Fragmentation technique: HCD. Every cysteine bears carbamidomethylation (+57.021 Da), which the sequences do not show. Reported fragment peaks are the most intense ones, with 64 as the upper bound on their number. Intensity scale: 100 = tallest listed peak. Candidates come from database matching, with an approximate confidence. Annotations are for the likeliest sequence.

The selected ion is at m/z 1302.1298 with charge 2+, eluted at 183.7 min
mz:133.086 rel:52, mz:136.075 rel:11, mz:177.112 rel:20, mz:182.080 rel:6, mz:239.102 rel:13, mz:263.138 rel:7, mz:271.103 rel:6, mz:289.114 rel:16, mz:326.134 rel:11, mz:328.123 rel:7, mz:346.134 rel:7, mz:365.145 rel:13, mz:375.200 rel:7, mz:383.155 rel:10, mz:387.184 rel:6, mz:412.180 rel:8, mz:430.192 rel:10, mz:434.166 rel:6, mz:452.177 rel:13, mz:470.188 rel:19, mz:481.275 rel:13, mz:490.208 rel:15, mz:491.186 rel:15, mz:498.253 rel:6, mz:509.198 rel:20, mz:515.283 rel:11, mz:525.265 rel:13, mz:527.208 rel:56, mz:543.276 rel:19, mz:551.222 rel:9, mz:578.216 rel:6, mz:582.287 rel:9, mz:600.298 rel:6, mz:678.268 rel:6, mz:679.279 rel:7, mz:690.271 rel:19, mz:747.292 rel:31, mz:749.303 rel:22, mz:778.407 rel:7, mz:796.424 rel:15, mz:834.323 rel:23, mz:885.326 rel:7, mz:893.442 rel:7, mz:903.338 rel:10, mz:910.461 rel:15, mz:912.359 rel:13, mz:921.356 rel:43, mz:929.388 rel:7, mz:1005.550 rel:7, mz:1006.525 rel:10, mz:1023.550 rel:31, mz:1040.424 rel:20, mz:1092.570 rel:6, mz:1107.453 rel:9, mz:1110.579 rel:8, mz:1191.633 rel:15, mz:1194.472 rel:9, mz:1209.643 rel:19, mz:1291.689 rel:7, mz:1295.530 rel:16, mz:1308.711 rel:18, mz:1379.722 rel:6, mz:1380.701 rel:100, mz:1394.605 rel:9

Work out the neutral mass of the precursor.
2602.245 Da, from (m/z − 1.00728) × 2.

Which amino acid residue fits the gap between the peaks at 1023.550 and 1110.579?
The two peaks differ by 87.029; this matches serine (S), residue mass 87.032.

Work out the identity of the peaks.
y1 +Y 182.080, y2 +G 239.102, y3 +S 326.134, y4 +G 383.155, y5 +S 470.188, y6 +G 527.208, y7 +Y 690.271, y8 +G 747.292, y9 +S 834.323, y10 +S 921.356, y12 +SV 1107.453, y14 +TS 1295.530, y15 +V 1394.605, b4 387.184, b6 +GV 543.276, b7 +G 600.298, b9 +PV 796.424, b10 +N 910.461, b11 +I 1023.550, b12 +S 1110.579, b13 +V 1209.643, b14 +V 1308.711, y4-H2O 365.145, y5-H2O 452.177, y6-H2O 509.198, y10-H2O 903.338, b6-H2O 525.265, b7-H2O 582.287, b9-H2O 778.407, b10-NH3 893.442, b11-NH3 1006.525, b12-H2O 1092.570, b13-H2O 1191.633, b14-NH3 1291.689, a6 515.283, int. GSGS 289.114, imm Y 136.075

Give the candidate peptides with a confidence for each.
{"LSGEGVGPVNISVVTSSVSSGYGSGSGY": 0.99}

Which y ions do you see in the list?
y1, y2, y3, y4, y5, y6, y7, y8, y9, y10, y12, y14 and y15.

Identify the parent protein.
Keratin, type II cytoskeletal 5 (KRT5, P13647), residues 481 to 508.